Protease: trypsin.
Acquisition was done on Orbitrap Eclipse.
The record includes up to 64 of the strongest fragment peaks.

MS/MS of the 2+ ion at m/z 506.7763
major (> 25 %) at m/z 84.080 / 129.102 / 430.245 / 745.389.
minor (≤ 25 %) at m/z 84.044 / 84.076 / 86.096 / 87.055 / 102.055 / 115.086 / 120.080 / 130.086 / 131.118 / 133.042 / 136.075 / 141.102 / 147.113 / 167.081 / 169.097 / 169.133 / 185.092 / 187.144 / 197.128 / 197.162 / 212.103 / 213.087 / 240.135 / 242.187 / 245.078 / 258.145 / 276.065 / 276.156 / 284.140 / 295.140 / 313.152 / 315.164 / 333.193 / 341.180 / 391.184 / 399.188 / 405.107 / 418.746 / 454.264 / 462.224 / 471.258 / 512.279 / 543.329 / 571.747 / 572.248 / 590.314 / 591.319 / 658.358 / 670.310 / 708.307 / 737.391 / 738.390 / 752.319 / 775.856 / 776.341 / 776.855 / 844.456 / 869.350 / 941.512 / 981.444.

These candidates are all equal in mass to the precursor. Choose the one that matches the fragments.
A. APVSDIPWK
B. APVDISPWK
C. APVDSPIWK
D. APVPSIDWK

Chosen: A (APVSDIPWK). Count the b and y ions that match: 10 for A, 8 for B, 8 for C and 7 for D.

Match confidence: confident
Fragment matches: y1 = 147.113; y2 = 333.193; y3 = 430.245; y4 = 543.329; y5 = 658.358; y6 = 745.389; y7 = 844.456; y8 = 941.512; y8 2+ = 471.258; b2 = 169.097; y1-H2O = 129.102; y1-NH3 = 130.086; a2 = 141.102; PVSD internal = 399.188; Imm-K-NH3 = 84.080; Imm-L/I = 86.096